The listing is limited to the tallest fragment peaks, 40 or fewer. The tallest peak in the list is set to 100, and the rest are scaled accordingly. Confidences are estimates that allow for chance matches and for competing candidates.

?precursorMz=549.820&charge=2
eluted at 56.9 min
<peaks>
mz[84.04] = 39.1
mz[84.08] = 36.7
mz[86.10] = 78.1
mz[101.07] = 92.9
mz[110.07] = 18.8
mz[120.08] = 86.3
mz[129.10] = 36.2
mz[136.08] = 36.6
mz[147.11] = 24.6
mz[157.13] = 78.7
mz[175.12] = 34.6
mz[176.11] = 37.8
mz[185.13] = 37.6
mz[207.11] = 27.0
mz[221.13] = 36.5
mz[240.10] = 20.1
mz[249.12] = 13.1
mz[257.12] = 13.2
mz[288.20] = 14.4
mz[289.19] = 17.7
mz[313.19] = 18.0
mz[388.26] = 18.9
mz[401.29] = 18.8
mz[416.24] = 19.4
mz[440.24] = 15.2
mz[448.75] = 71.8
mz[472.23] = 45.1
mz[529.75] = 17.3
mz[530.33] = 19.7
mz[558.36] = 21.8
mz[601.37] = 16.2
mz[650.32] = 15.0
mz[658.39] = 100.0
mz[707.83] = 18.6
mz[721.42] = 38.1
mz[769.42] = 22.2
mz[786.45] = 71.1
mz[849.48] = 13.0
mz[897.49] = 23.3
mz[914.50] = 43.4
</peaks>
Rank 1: ALQQGAELIR
ID confidence: 99%
Next best: none
Calculated mass: 1097.6193 Da
Source protein: Pantothenate synthetase (panC, A0ABM5LXR5)
Location: 205-214
Taxon: Bacillus atrophaeus
Residues whose order the peaks leave open: A1-L2
Labelled peaks: 175.12 (y1), 288.20 (y2), 401.29 (y3), 530.33 (y4), 601.37 (y5), 658.39 (y6), 786.45 (y7), 914.50 (y8), 185.13 (b2), 313.19 (b3), 769.42 (y7-NH3), 448.75 (y8-H2O²⁺), 157.13 (a2), 257.12 (int QQ), 84.04 (Imm-E-H2O), 86.10 (Imm-L/I), 101.07 (Imm-Q)
Probable co-eluting peptide: FTQYAVVAAK, charge 2, m/z 549.30; its peaks: 147.11 (y1), 249.12 (b2), 289.19 (y3), 388.26 (y4), 558.36 (y6), 721.42 (y7), 849.48 (y8)

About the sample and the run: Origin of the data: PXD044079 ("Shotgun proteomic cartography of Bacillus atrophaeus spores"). This sample is of Bacillus atrophaeus ATCC 9372 origin. Protease for the digest: trypsin. Spectra were acquired on Q Exactive HF.